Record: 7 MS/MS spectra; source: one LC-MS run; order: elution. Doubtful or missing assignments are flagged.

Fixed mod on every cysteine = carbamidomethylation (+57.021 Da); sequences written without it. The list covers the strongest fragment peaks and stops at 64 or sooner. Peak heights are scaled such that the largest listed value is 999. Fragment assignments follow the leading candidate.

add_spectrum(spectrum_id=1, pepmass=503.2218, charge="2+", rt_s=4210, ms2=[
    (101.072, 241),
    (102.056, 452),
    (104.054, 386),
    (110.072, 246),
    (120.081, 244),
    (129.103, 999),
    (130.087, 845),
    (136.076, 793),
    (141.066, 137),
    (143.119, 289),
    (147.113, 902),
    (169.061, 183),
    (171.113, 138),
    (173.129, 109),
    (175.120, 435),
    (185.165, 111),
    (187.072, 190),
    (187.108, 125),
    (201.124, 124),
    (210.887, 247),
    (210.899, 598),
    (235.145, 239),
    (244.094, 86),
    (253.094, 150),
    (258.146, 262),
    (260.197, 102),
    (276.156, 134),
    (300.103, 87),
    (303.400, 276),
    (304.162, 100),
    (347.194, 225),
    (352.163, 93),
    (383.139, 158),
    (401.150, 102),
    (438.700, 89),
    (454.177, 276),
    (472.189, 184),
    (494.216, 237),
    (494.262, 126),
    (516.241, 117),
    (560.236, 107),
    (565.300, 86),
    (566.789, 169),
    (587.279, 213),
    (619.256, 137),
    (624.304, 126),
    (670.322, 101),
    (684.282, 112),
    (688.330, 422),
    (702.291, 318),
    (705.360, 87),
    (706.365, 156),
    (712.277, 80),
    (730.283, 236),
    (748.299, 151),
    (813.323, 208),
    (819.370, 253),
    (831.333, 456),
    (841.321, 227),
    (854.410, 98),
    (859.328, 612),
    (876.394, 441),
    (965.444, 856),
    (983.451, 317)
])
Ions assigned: none
Plausible peptides: no confident match

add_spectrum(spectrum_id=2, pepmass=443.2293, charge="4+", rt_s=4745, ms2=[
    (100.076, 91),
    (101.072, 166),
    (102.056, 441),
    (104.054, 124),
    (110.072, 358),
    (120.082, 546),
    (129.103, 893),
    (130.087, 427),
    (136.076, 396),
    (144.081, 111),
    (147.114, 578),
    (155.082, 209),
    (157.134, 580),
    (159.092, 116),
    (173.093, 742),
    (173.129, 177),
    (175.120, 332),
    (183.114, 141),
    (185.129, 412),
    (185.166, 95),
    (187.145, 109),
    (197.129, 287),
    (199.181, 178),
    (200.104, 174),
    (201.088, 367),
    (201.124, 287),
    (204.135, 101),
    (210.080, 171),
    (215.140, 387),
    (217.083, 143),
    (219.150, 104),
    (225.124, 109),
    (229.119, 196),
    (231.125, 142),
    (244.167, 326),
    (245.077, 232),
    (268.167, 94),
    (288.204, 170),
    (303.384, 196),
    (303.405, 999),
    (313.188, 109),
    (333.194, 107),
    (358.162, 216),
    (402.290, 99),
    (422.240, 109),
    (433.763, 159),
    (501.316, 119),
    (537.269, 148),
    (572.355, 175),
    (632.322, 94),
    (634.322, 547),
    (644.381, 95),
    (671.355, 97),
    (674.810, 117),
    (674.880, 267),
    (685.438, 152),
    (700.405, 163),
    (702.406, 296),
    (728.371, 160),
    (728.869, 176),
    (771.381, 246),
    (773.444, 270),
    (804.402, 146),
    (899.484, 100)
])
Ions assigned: 147.11 (y_1); 422.24 (y_3); 537.27 (y_4); 634.32 (y_5); 771.38 (y_6); 899.48 (y_7); 728.37 (y_12++); 201.09 (b_2); 129.10 (y_1-H2O); 130.09 (y_1-NH3); 173.09 (a_2); 313.19 (int. LAQ); 358.16 (int. ELD); 101.07 (immonium Q); 102.06 (immonium E); 110.07 (immonium H); 120.08 (immonium F); 728.87 (y_12++ isotope)
Plausible peptides:
#1 AELDELAQKHPDQFK selected as M+1 [0.99]
Mods: none
Molecular formula: C78H121N21O26
Share of listed intensity explained: 40%
Bonds covered: 8 of 14

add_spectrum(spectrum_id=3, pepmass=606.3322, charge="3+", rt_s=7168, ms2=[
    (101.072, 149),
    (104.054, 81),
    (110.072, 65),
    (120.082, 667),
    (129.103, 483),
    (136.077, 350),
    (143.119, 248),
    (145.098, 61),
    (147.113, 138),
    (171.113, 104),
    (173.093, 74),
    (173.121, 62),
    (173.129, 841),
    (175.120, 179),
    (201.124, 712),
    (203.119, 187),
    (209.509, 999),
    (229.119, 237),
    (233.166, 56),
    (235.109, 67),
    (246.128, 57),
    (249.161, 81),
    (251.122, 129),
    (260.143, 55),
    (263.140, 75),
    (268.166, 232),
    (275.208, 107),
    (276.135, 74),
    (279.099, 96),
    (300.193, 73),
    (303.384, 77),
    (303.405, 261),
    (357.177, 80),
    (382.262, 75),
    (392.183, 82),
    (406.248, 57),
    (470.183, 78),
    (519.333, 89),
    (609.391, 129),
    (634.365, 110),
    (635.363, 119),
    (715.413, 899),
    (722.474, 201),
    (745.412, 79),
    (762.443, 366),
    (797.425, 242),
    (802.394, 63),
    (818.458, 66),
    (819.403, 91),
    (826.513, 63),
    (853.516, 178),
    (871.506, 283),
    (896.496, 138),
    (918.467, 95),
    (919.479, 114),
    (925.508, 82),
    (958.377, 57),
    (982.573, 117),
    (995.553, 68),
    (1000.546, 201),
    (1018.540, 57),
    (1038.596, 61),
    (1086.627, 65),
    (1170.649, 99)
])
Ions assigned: 147.11 (y_1); 275.21 (y_2); 406.25 (y_3); 519.33 (y_4); 634.37 (y_5); 797.43 (y_6); 896.50 (y_7); 995.55 (y_8); 171.11 (b_2); 819.40 (b_8); 918.47 (b_9); 129.10 (y_1-H2O); 143.12 (a_2); 392.18 (int. YDL); 104.05 (immonium M); 120.08 (immonium F); 136.08 (immonium Y); 635.36 (y_5 isotope); 919.48 (b_9 isotope)
Plausible peptides:
#1 GLGNKDFSVVYDLMKK selected as M+3 [0.98]
Mods: none
Molecular formula: C82H132N20O24S
Share of listed intensity explained: 29%
Bonds covered: 9 of 15

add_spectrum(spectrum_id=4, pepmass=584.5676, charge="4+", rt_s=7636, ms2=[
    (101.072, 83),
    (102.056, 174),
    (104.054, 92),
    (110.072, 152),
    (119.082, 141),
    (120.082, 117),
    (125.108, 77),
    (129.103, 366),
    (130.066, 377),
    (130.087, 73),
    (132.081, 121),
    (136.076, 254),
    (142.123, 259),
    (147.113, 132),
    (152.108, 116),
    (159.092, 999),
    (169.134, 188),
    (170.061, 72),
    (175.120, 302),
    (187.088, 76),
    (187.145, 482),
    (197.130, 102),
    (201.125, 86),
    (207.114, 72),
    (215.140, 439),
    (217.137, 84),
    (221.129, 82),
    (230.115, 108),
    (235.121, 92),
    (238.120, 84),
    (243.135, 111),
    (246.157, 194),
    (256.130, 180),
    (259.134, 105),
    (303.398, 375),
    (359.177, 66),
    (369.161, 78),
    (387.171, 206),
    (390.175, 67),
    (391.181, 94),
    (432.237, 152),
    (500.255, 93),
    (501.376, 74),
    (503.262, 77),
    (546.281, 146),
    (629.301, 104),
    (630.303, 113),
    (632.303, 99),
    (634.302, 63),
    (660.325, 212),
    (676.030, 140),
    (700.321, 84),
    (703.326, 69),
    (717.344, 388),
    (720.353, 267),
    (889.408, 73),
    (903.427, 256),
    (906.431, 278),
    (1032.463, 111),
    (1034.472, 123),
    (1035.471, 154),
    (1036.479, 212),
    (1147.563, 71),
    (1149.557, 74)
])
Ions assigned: 147.11 (y_1); 187.15 (y_3++); 501.38 (y_4); 230.12 (b_2); 129.10 (y_1-H2O); 130.09 (y_1-NH3); 101.07 (immonium Q); 110.07 (immonium H); 136.08 (immonium Y)
Plausible peptides:
#1 TQLPHYYVTVQCQVDKLLK selected as M+2 [0.50]

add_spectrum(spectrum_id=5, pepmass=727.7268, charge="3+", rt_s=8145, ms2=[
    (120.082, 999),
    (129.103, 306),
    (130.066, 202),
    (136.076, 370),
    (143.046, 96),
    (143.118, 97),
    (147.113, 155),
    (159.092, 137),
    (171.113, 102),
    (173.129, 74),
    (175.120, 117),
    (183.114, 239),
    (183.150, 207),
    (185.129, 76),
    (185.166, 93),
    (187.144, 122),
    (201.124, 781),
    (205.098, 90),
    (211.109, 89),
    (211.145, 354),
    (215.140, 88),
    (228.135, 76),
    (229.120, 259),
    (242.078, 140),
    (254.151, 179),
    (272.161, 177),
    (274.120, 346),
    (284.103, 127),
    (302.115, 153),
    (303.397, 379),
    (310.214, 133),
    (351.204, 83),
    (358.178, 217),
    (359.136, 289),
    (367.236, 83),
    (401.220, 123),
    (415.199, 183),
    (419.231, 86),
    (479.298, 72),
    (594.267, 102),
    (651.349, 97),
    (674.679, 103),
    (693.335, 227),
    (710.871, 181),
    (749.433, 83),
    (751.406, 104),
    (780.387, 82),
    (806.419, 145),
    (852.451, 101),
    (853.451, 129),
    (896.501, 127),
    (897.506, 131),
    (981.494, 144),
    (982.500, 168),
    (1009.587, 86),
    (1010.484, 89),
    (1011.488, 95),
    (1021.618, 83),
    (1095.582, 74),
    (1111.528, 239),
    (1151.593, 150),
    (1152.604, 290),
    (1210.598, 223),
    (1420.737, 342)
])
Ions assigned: 147.11 (y_1); 351.20 (y_3); 479.30 (y_4); 651.35 (y_6); 780.39 (y_7); 1010.48 (y_9); 1111.53 (y_10); 1210.60 (y_11); 1420.74 (y_13); 710.87 (y_13++); 229.12 (b_2); 129.10 (y_1-H2O); 211.11 (b_2-H2O); 358.18 (b_3-H2O); 415.20 (b_4-H2O); 201.12 (a_2); 254.15 (int. GLT-H2O); 272.16 (int. GLT); 310.21 (int. PLV); 419.23 (int. FGLT); 120.08 (immonium F); 1011.49 (y_9 isotope)
Plausible peptides:
#1 EVFGLTLPLVTTEEGDKFGK selected as M+1 [0.99]
Mods: none
Molecular formula: C100H158N22O32
Share of listed intensity explained: 44%
Bonds covered: 10 of 19

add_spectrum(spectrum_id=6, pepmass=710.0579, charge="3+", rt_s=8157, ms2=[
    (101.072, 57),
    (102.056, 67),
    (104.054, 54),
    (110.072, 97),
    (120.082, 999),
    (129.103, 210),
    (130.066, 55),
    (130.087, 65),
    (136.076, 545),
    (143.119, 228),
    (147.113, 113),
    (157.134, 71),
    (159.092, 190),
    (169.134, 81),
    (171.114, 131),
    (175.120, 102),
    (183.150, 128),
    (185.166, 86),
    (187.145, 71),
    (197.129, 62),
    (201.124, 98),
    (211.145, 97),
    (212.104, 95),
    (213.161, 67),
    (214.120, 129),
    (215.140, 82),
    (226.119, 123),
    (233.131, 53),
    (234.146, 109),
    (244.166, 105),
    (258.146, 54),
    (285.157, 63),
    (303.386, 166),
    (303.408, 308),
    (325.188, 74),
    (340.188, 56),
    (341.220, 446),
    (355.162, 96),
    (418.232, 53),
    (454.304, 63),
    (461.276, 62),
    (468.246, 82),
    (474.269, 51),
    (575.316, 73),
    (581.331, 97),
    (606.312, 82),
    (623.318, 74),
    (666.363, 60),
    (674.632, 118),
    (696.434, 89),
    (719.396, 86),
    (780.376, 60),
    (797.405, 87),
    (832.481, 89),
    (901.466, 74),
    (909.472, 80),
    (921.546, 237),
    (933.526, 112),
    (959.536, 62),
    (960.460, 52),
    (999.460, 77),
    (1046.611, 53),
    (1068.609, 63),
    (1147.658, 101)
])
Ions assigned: 147.11 (y_1); 244.17 (y_2); 341.22 (y_3); 171.11 (y_3++); 454.30 (y_4); 696.43 (y_6); 921.55 (y_8); 461.28 (y_8++); 1068.61 (y_9); 214.12 (b_2); 666.36 (b_7); 797.41 (b_8); 960.46 (b_9); 129.10 (y_1-H2O); 130.09 (y_1-NH3); 780.38 (b_8-NH3); 169.13 (int. PV-CO); 183.15 (int. IP-CO); 197.13 (int. PV); 211.15 (int. IP); 212.10 (int. NP); 226.12 (int. PQ); 285.16 (int. VQG); 325.19 (int. PVQ); 340.19 (int. EIP); 468.25 (int. PQIE); 581.33 (int. PQIEI); 101.07 (immonium Q); 102.06 (immonium E); 104.05 (immonium M); 120.08 (immonium F); 136.08 (immonium Y)
Plausible peptides:
#1 VNPVQGAMYVFPQIEIPPK selected as M+1 [0.90]
Mods: none
Molecular formula: C100H155N23O26S
Share of listed intensity explained: 60%
Bonds covered: 11 of 18

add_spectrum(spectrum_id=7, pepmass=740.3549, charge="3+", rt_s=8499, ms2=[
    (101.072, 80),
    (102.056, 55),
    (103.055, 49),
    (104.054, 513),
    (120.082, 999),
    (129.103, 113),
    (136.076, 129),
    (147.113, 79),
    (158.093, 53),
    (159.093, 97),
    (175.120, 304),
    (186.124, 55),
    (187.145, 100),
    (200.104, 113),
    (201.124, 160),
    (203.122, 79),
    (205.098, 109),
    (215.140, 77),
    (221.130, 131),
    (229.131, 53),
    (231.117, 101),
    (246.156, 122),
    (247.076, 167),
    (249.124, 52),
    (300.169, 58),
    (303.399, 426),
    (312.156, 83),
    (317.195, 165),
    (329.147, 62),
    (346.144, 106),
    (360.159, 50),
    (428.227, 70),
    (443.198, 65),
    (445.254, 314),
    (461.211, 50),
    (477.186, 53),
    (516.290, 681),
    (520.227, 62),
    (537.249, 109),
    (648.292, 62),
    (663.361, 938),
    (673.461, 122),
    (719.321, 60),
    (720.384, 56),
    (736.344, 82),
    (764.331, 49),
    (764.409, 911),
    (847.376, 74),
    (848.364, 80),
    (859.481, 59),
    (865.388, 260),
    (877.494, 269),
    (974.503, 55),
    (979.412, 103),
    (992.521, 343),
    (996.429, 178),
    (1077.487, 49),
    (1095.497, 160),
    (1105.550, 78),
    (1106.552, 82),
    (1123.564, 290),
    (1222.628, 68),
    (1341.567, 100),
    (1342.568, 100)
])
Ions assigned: 175.12 (y_1); 246.16 (y_2); 317.20 (y_3); 445.25 (y_4); 516.29 (y_5); 663.36 (y_6); 764.41 (y_7); 877.49 (y_8); 992.52 (y_9); 1123.56 (y_10); 1222.63 (y_11); 205.10 (b_2); 537.25 (b_5); 736.34 (b_7); 865.39 (b_8); 996.43 (b_9); 1095.50 (b_10); 1341.57 (b_12); 158.09 (y_1-NH3); 229.13 (y_2-NH3); 300.17 (y_3-NH3); 428.23 (y_4-NH3); 859.48 (y_8-H2O); 974.50 (y_9-H2O); 1105.55 (y_10-H2O); 520.23 (b_5-NH3); 719.32 (b_7-NH3); 847.38 (b_8-H2O); 848.36 (b_8-NH3); 979.41 (b_9-NH3); 1077.49 (b_10-H2O); 187.15 (int. LT-CO); 200.10 (int. QA); 203.12 (int. MV-CO); 215.14 (int. LT); 221.13 (int. TF-CO); 231.12 (int. MV); 247.08 (int. MD); 249.12 (int. TF); 329.15 (int. AQE); 346.14 (int. VMD); 360.16 (int. EMV); 461.21 (int. MDLT); 477.19 (int. MVMD); 101.07 (immonium Q); 102.06 (immonium E); 104.05 (immonium M); 120.08 (immonium F); 1106.55 (y_10-H2O isotope); 1342.57 (b_12 isotope)
Plausible peptides:
#1 FGFGQAQEMVMDLTFAQAAR selected as M+1 [0.99]
Mods: none
Molecular formula: C98H148N26O29S2
Share of listed intensity explained: 86%
Bonds covered: 15 of 19

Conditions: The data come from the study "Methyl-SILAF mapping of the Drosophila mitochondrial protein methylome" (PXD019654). Material from Drosophila melanogaster was analysed. The digest was prepared with trypsin. Peptide fragmentation: HCD.